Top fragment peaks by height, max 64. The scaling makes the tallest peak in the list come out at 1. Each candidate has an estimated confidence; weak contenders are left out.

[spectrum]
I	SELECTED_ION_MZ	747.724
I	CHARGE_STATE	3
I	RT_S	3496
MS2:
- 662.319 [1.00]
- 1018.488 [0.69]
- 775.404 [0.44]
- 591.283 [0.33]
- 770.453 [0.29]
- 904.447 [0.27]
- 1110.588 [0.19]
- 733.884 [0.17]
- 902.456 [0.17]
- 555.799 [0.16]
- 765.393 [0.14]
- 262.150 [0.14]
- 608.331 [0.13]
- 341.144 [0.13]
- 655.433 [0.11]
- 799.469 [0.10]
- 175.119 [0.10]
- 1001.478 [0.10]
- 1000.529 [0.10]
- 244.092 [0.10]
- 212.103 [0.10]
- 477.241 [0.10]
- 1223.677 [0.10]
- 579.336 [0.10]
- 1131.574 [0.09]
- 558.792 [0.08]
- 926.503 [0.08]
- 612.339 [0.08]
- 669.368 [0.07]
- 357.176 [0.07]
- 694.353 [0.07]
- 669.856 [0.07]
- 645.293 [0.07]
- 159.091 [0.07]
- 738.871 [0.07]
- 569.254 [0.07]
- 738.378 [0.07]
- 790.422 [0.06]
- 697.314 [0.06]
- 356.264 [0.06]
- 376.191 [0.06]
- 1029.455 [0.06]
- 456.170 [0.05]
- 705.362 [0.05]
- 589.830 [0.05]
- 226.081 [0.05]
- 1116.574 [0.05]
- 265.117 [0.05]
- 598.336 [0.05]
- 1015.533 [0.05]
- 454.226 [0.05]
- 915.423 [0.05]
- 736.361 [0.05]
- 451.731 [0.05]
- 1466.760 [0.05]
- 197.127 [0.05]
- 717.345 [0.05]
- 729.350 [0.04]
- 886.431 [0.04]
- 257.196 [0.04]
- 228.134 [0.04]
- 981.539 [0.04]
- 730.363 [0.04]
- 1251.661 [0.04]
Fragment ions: 175.12 = y1; 262.15 = y2; 376.19 = y3; 477.24 = y4; 591.28 = y5; 662.32 = y6; 775.40 = y7; 904.45 = y8; 1018.49 = y9; 1131.57 = y10; 736.36 = y13²⁺; 257.20 = b2; 356.26 = b3; 655.43 = b5; 770.45 = b6; 981.54 = b8; 1110.59 = b9; 555.80 = b9²⁺; 1223.68 = b10; 612.34 = b10²⁺; 669.37 = b11²⁺; 1466.76 = b12; 733.88 = b12²⁺; 790.42 = b13²⁺; 645.29 = y6-NH3; 886.43 = y8-H2O; 212.10 = int PN; 226.08 = int NE-H2O; 228.13 = int IN; 244.09 = int NE; 341.14 = int PNE; 357.18 = int NEI; 454.23 = int PNEI; 456.17 = int DPNE; 697.31 = int PNEINE; 159.09 = Imm-W
Proposed peptides:
* KKVWLDPNEINEIANTNSR	0.99
Mods: none
Explained intensity: 73%
From protein: Ribosomal protein L19 (100122206, A0A7M7QWL6)

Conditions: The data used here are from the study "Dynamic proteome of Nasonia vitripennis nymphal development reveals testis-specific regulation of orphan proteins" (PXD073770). Sample organism: Nasonia vitripennis. Protein digestion was performed with trypsin. Spectrometer: Q Exactive HF.